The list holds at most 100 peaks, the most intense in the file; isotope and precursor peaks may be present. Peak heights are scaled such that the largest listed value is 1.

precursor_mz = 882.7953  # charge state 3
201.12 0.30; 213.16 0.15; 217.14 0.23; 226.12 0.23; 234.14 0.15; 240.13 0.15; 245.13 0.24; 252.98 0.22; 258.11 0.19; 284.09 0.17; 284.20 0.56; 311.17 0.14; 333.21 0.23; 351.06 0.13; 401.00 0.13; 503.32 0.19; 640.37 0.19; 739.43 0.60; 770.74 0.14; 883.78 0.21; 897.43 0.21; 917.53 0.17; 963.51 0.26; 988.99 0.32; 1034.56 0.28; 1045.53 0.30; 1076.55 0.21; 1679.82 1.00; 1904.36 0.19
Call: AVLVEQVPMPQFC(cam)LADTMLGLVSK, very likely, 90%
Mods: carbamidomethylation on C13
Formula: C118H196N28O34S3
Calculated monoisotopic mass: 2645.3631 Da
Precursor mass error: +0.4 ppm
Intensity explained: 63%
Cleavages seen: 9 of 23
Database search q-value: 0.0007
Taxon: Nematostella vectensis
Peaks accounted for: VL internal 213.16 | ML-CO internal 217.14 | PQ internal 226.12 | y2 234.14 | ML internal 245.13 | EQ internal 258.11 | b3 284.20 | y3 333.21 | y5 503.32 | b6 640.37 | b7 739.43 | y16-NH3++ 897.43 | y9 963.51 | y10 1034.56 | y15 1679.82

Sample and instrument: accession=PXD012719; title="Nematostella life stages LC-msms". The sample comes from Nematostella vectensis. Protein digestion was performed with trypsin. Note that the instrument was Q Exactive. Charge deconvolution was applied to those fragments whose charge was readable.